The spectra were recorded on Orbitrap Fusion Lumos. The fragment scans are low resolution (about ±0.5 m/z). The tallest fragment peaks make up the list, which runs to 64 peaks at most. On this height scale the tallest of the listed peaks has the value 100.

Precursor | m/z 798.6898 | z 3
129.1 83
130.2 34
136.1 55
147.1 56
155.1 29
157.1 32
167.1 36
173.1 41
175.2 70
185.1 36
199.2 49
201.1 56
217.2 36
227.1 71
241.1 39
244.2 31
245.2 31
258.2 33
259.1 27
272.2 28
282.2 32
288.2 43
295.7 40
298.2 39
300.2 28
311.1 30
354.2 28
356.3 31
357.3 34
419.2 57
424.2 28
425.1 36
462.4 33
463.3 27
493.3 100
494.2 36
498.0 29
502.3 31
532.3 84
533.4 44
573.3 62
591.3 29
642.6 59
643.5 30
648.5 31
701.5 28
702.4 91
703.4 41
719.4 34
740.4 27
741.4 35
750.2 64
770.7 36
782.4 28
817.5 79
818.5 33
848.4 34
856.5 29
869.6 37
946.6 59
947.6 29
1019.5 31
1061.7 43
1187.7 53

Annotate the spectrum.
y1 +R at 175.2, y2 +I at 288.2, y3 +M at 419.2, y4 +I at 532.3, y6 +GI at 702.4, y7 +D at 817.5, y9 +DE at 1061.7, b2 +GP at 155.1, b3 +R at 311.1, b5 +VT[+79.9663] at 591.3, b5-H3PO4 at 493.3, b7-H3PO4 at 719.4, b8-H3PO4 at 848.4, b13-H3PO4++ at 740.4, y8 or b8 at 946.6, b5-H3PO4 13C at 494.2, y6 13C at 703.4, y7 13C at 818.5

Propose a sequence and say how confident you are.
GPRVT[+79.9663]PEEEEEDEDGIIMIR
Est. probability: 99%
Not ruled out: none